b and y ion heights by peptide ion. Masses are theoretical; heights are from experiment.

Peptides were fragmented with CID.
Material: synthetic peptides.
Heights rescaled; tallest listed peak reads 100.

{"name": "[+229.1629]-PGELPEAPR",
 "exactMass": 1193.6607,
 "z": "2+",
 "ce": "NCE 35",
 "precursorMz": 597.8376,
 "peak_list": [[175.1190, 7, "y(1)+"], [272.1717, 7, "y(2)+"], [327.2230, 1, "b(1)+"], [343.2088, 76, "y(3)+"], [384.2444, 4, "b(2)+"], [472.2514, 2, "y(4)+"], [513.2870, 61, "b(3)+"], [569.3042, 23, "y(5)+"], [626.3711, 43, "b(4)+"], [682.3882, 44, "y(6)+"], [723.4238, 4, "b(5)+"], [811.4308, 4, "y(7)+"], [852.4664, 100, "b(6)+"], [868.4523, 7, "y(8)+"], [923.5035, 36, "b(7)+"], [1020.5563, 8, "b(8)+"]]}

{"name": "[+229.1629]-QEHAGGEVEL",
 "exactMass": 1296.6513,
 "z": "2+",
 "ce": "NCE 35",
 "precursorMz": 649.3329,
 "peak_list": [[376.6981, 2, "b(5)++"], [405.2088, 3, "b(6)++"], [469.7301, 31, "b(7)++"], [470.7222, 22, "y(9)++"], [487.2714, 2, "b(2)+"], [519.2643, 34, "b(8)++"], [583.7856, 100, "b(9)++"], [603.2985, 1, "y(6)+"], [624.3303, 8, "b(3)+"], [674.3356, 2, "y(7)+"], [695.3674, 7, "b(4)+"], [752.3889, 3, "b(5)+"], [809.4103, 1, "b(6)+"], [811.3945, 1, "y(8)+"], [938.4529, 6, "b(7)+"], [1037.5214, 3, "b(8)+"]]}

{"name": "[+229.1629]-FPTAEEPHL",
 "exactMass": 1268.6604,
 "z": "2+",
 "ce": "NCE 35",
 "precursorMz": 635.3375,
 "peak_list": [[269.1608, 9, "y(2)+"], [348.1716, 6, "y(6)++"], [366.2136, 33, "y(3)+"], [377.2386, 11, "b(1)+"], [495.2562, 3, "y(4)+"], [569.7902, 46, "b(8)++"], [575.3391, 3, "b(3)+"], [646.3762, 4, "b(4)+"], [695.3359, 1, "y(6)+"], [775.4188, 20, "b(5)+"], [893.4363, 11, "y(8)+"], [904.4614, 100, "b(6)+"], [1001.5141, 8, "b(7)+"]]}

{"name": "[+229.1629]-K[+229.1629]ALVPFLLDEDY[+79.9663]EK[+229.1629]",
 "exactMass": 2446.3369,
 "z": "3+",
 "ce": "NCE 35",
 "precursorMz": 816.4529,
 "peak_list": [[294.2177, 5, "b(1)++"], [329.7362, 17, "b(2)++"], [376.2757, 34, "y(1)+"], [386.2783, 40, "b(3)++"], [432.1911, 4, "y(4)++"], [435.8125, 76, "b(4)++"], [484.3389, 4, "b(5)++"], [496.7124, 2, "y(5)++"], [505.3183, 15, "y(2)+"], [554.2259, 6, "y(6)++"], [557.8730, 55, "b(6)++"], [587.4281, 9, "b(1)+"], [610.7679, 5, "y(7)++"], [614.4151, 100, "b(7)++"], [658.4652, 12, "b(2)+"], [667.3099, 5, "y(8)++"], [670.9572, 41, "b(8)++"], [728.4706, 67, "b(9)++"], [740.8441, 4, "y(9)++"], [748.3480, 33, "y(3)+"], [771.5493, 26, "b(3)+"], [789.3705, 56, "y(10)++"], [792.9919, 41, "b(10)++"], [838.9047, 5, "y(11)++"], [850.5054, 45, "b(11)++"], [863.3749, 31, "y(4)+"], [870.6177, 67, "b(4)+"], [895.4468, 4, "y(12)++"], [967.6705, 2, "b(5)+"], [972.0202, 15, "b(12)++"], [992.4175, 6, "y(5)+"], [1036.5415, 16, "b(13)++"], [1107.4445, 47, "y(6)+"], [1114.7389, 7, "b(6)+"], [1220.5286, 20, "y(7)+"], [1227.8229, 9, "b(7)+"], [1333.6125, 6, "y(8)+"], [1340.9070, 4, "b(8)+"], [1455.9340, 2, "b(9)+"], [1480.6810, 3, "y(9)+"], [1577.7338, 14, "y(10)+"], [1676.8022, 2, "y(11)+"]]}

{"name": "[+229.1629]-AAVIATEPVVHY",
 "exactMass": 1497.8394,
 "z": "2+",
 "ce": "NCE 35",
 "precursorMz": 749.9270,
 "peak_list": [[301.2073, 16, "b(1)+"], [319.1401, 36, "y(2)+"], [372.2444, 7, "b(2)+"], [418.2085, 11, "y(3)+"], [471.3128, 14, "b(3)+"], [514.7742, 2, "y(9)++"], [517.2769, 2, "y(4)+"], [564.3084, 2, "y(10)++"], [584.3969, 29, "b(4)+"], [599.8270, 2, "y(11)++"], [614.3297, 34, "y(5)+"], [655.4340, 21, "b(5)+"], [659.3900, 91, "b(11)++"], [756.4817, 9, "b(6)+"], [844.4199, 5, "y(7)+"], [885.5243, 100, "b(7)+"], [915.4570, 5, "y(8)+"], [982.5771, 5, "b(8)+"], [1028.5411, 9, "y(9)+"], [1081.6455, 39, "b(9)+"], [1127.6095, 4, "y(10)+"], [1180.7139, 73, "b(10)+"], [1198.6466, 5, "y(11)+"]]}

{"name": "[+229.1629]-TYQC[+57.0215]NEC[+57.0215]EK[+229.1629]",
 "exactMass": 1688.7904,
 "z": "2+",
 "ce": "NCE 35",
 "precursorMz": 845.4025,
 "peak_list": [[331.2179, 17, "b(1)+"], [376.2757, 75, "y(1)+"], [397.6994, 4, "y(4)++"], [454.7209, 3, "y(5)++"], [494.2812, 28, "b(2)+"], [505.3183, 21, "y(2)+"], [534.7362, 10, "y(6)++"], [598.7655, 8, "y(7)++"], [622.3398, 44, "b(3)+"], [665.3490, 63, "y(3)+"], [680.2972, 33, "y(8)++"], [782.3704, 100, "b(4)+"], [794.3916, 30, "y(4)+"], [896.4134, 13, "b(5)+"], [908.4345, 22, "y(5)+"], [1025.4559, 37, "b(6)+"], [1068.4651, 37, "y(6)+"], [1185.4866, 16, "b(7)+"], [1196.5237, 23, "y(7)+"], [1314.5292, 46, "b(8)+"], [1359.5870, 42, "y(8)+"]]}

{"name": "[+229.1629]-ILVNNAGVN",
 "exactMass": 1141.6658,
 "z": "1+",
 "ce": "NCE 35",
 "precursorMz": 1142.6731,
 "peak_list": [[343.2543, 4, "b(1)+"], [456.3383, 8, "b(2)+"], [555.4067, 18, "b(3)+"], [669.4497, 15, "b(4)+"], [687.3420, 1, "y(7)+"], [783.4926, 22, "b(5)+"], [800.4261, 3, "y(8)+"], [854.5297, 32, "b(6)+"], [911.5512, 25, "b(7)+"], [1010.6196, 100, "b(8)+"]]}

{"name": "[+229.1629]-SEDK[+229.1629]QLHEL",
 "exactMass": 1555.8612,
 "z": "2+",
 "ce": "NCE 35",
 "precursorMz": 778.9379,
 "peak_list": [[317.2022, 1, "b(1)+"], [398.2034, 6, "y(3)+"], [446.2448, 6, "b(2)+"], [459.7685, 1, "b(4)++"], [511.2875, 1, "y(4)+"], [523.7978, 11, "b(5)++"], [556.3191, 1, "y(7)++"], [561.2718, 47, "b(3)+"], [580.3398, 15, "b(6)++"], [620.8404, 2, "y(8)++"], [639.3461, 3, "y(5)+"], [648.8693, 80, "b(7)++"], [713.3906, 100, "b(8)++"], [918.5297, 4, "b(4)+"], [996.6039, 38, "y(6)+"], [1046.5883, 9, "b(5)+"], [1111.6309, 5, "y(7)+"], [1159.6724, 15, "b(6)+"], [1240.6735, 1, "y(8)+"]]}

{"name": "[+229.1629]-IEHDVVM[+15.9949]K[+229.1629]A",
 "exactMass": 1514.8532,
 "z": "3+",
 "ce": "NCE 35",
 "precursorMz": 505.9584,
 "peak_list": [[297.6778, 5, "y(3)++"], [305.1815, 9, "b(3)++"], [347.2120, 19, "y(4)++"], [362.6950, 100, "b(4)++"], [396.7462, 4, "y(5)++"], [412.2292, 96, "b(5)++"], [447.3128, 49, "y(2)+"], [454.2596, 3, "y(6)++"], [461.7634, 41, "b(6)++"], [472.2969, 6, "b(2)+"], [522.7891, 1, "y(7)++"], [535.2811, 31, "b(7)++"], [594.3483, 59, "y(3)+"], [609.3558, 12, "b(3)+"], [693.4167, 38, "y(4)+"], [724.3827, 12, "b(4)+"], [792.4851, 6, "y(5)+"], [823.4511, 14, "b(5)+"], [907.5120, 1, "y(6)+"], [922.5195, 3, "b(6)+"]]}

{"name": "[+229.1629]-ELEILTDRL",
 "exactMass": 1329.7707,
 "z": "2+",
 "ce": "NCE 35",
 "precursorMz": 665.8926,
 "peak_list": [[288.2030, 27, "y(2)+"], [359.2128, 14, "b(1)+"], [403.2299, 1, "y(3)+"], [472.2969, 13, "b(2)+"], [486.7899, 17, "y(8)++"], [504.2776, 4, "y(4)+"], [600.3453, 100, "b(8)++"], [601.3395, 47, "b(3)+"], [617.3617, 10, "y(5)+"], [714.4235, 28, "b(4)+"], [730.4457, 20, "y(6)+"], [827.5076, 26, "b(5)+"], [859.4883, 11, "y(7)+"], [928.5552, 10, "b(6)+"], [972.5724, 18, "y(8)+"], [1043.5822, 50, "b(7)+"]]}

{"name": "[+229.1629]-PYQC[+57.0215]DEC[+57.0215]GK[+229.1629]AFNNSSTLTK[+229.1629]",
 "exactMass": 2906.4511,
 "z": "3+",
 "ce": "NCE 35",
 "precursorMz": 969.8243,
 "peak_list": [[376.2757, 35, "y(1)+"], [433.2632, 1, "y(6)++"], [477.3234, 24, "y(2)+"], [490.2863, 8, "b(2)+"], [547.3062, 2, "y(8)++"], [590.4075, 13, "y(3)+"], [618.3448, 13, "b(3)+"], [620.8404, 2, "y(9)++"], [656.3589, 1, "y(10)++"], [691.4551, 14, "y(4)+"], [778.4872, 33, "y(5)+"], [798.8812, 63, "b(9)++"], [834.3997, 23, "b(10)++"], [834.9879, 35, "y(11)++"], [863.4986, 22, "y(12)++"], [865.5192, 28, "y(6)+"], [893.4025, 100, "b(5)+"], [907.9340, 49, "b(11)++"], [943.5139, 58, "y(13)++"], [979.5621, 20, "y(7)+"], [1008.0352, 53, "y(14)++"], [1022.4451, 54, "b(6)+"], [1065.5487, 33, "y(15)++"], [1093.6051, 23, "y(8)+"], [1109.0089, 13, "b(15)++"], [1145.5641, 31, "y(16)++"], [1159.5327, 13, "b(16)++"], [1182.4757, 7, "b(7)+"], [1209.5933, 14, "y(17)++"], [1216.0747, 16, "b(17)++"], [1239.4972, 13, "b(8)+"], [1240.6735, 25, "y(9)+"], [1266.5986, 7, "b(18)++"], [1291.1250, 12, "y(18)++"], [1311.7106, 27, "y(10)+"], [1596.7551, 7, "b(9)+"], [1667.7922, 2, "b(10)+"], [1668.9685, 1, "y(11)+"], [1725.9900, 1, "y(12)+"], [1814.8606, 2, "b(11)+"]]}

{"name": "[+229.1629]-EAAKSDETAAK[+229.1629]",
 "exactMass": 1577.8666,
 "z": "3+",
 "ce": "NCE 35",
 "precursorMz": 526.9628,
 "peak_list": [[259.6786, 1, "y(3)++"], [310.2025, 4, "y(4)++"], [358.7107, 1, "b(5)++"], [374.7238, 3, "y(5)++"], [376.2757, 45, "y(1)+"], [416.2241, 7, "b(6)++"], [430.2499, 2, "b(2)+"], [432.2372, 3, "y(6)++"], [447.3128, 100, "y(2)+"], [475.7532, 6, "y(7)++"], [480.7454, 25, "b(7)++"], [518.3500, 90, "y(3)+"], [531.2692, 1, "b(8)++"], [539.8007, 3, "y(8)++"], [566.7878, 56, "b(9)++"], [602.3064, 22, "b(10)++"], [610.8378, 1, "y(10)++"], [619.3976, 24, "y(4)+"], [629.3820, 7, "b(4)+"], [716.4140, 3, "b(5)+"], [748.4402, 7, "y(5)+"], [831.4410, 4, "b(6)+"], [863.4672, 2, "y(6)+"], [950.4992, 1, "y(7)+"], [960.4836, 1, "b(7)+"]]}

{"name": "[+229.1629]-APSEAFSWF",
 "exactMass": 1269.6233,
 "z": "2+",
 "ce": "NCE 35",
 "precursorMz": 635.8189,
 "peak_list": [[301.2073, 6, "b(1)+"], [352.1656, 28, "y(2)+"], [439.1976, 28, "y(3)+"], [485.2921, 6, "b(3)+"], [586.2660, 22, "y(4)+"], [614.3347, 28, "b(4)+"], [685.3718, 22, "b(5)+"], [786.3457, 6, "y(6)+"], [832.4402, 100, "b(6)+"], [919.4723, 94, "b(7)+"], [970.4305, 6, "y(8)+"]]}

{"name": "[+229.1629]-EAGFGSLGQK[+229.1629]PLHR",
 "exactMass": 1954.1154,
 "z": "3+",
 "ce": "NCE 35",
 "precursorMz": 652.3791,
 "peak_list": [[359.2128, 13, "b(1)+"], [430.2499, 10, "b(2)+"], [440.2899, 7, "y(5)++"], [487.2714, 7, "b(3)+"], [504.3192, 10, "y(6)++"], [522.3147, 33, "y(4)+"], [532.8300, 17, "y(7)++"], [589.3720, 10, "y(8)++"], [632.8880, 83, "y(9)++"], [634.3398, 40, "b(4)+"], [661.3987, 3, "y(10)++"], [691.3613, 3, "b(5)+"], [717.4113, 60, "b(10)++"], [734.9329, 7, "y(11)++"], [763.4437, 7, "y(12)++"], [765.9377, 3, "b(11)++"], [778.3933, 13, "b(6)+"], [798.9622, 37, "y(13)++"], [822.4797, 27, "b(12)++"], [879.5726, 3, "y(5)+"], [891.4774, 100, "b(7)+"], [1076.5574, 3, "b(9)+"]]}